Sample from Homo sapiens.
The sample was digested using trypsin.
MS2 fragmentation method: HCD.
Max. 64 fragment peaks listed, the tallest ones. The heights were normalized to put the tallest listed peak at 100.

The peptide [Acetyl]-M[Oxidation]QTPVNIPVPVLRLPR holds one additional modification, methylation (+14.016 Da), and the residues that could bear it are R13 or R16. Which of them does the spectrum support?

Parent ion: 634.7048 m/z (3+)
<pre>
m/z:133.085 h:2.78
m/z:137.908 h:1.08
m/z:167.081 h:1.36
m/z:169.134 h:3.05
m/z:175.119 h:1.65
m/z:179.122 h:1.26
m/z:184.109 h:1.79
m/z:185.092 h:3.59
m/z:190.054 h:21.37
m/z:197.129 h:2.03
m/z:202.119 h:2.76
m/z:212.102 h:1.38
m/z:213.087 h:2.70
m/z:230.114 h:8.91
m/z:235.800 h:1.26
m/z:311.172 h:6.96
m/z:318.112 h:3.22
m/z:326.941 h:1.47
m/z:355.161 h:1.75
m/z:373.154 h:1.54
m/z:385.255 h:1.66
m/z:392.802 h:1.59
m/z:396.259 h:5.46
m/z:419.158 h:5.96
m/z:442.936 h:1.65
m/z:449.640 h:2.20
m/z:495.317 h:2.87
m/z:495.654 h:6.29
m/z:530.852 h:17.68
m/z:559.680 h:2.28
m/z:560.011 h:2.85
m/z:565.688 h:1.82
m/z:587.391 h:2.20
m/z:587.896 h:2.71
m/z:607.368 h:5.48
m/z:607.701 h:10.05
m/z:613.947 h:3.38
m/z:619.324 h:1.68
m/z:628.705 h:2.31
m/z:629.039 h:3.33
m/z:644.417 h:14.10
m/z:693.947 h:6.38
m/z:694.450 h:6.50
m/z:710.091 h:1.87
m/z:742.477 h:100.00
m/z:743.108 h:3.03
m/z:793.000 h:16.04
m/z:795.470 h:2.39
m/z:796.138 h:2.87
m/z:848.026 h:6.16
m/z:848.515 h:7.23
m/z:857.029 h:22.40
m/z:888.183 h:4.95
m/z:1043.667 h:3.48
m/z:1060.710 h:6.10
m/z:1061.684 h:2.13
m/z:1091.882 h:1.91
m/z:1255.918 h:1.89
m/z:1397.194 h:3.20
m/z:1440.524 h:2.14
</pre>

Compatible with y1 at 175.119 and y3 at 385.255: R13. Not compatible: R16. Answer: R13 ([Acetyl]-M[Oxidation]QTPVNIPVPVLR[Methyl]LPR).

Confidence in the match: 99%
Peak labels: internal PV-CO 169.134; y1 175.119; b1 190.054; internal PV 197.129; internal QT-CO 202.119; internal QT-H2O 212.102; internal QT 230.114; internal PVN 311.172; b2 318.112; b3-CH4SO 355.161; y3 385.255; b3 419.158; y13³⁺ 495.317; y9²⁺ 530.852; y10²⁺ 587.391; y10²⁺ iso1 587.896; precursor-H2O³⁺ 628.705; precursor-H2O³⁺ iso1 629.039; y11²⁺ 644.417; y12²⁺ 693.947; y12²⁺ iso1 694.450; y13²⁺ 742.477; y14²⁺ 793.000; y15-H2O²⁺ 848.026; y15-NH3²⁺ 848.515; y15²⁺ 857.029; y9-NH3 1043.667